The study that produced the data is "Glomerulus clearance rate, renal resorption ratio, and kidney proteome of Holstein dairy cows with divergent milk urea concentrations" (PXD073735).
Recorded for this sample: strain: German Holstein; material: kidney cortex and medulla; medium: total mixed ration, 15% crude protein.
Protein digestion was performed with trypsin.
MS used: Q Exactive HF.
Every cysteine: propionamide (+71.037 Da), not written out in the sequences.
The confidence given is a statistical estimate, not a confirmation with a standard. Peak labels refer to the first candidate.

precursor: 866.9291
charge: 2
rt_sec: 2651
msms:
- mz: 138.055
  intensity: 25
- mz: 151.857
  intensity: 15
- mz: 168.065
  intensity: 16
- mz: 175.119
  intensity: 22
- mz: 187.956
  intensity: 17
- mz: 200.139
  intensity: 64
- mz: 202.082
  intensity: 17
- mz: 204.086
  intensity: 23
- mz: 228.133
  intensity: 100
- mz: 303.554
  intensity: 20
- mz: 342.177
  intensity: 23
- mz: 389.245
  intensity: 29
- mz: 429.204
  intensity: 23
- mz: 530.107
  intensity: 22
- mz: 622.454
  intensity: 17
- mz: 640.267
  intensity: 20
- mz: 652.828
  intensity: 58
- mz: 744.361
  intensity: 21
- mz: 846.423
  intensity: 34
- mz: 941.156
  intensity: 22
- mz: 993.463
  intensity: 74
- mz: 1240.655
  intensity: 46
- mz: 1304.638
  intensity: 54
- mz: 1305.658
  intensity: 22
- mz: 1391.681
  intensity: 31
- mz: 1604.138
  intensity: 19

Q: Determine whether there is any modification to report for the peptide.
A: Yes, oxidation on M8.

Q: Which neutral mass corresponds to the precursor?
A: With 1.00728 as the proton mass, (m/z − 1.00728) × 2 = 1731.844 Da.

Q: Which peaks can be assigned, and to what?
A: 175.119 (y1), 200.139 (a2), 202.082 (internal-NS), 228.133 (b2), 342.177 (b3), 389.245 (y3), 429.204 (b4), 652.828 (y11++), 744.361 (y13-H2O++), 846.423 (y7), 993.463 (y8), 1240.655 (y11-CH4SO), 1304.638 (y11), 1391.681 (y12)

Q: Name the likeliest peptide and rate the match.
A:
* NLNSPTLM[Oxidation]EDNVITR [99%]

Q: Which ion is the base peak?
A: The peak at m/z 228.133 is the ion b2, which here means the first 2 residues (NL), charge 1+.

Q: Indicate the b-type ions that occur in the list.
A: b2, b3 and b4.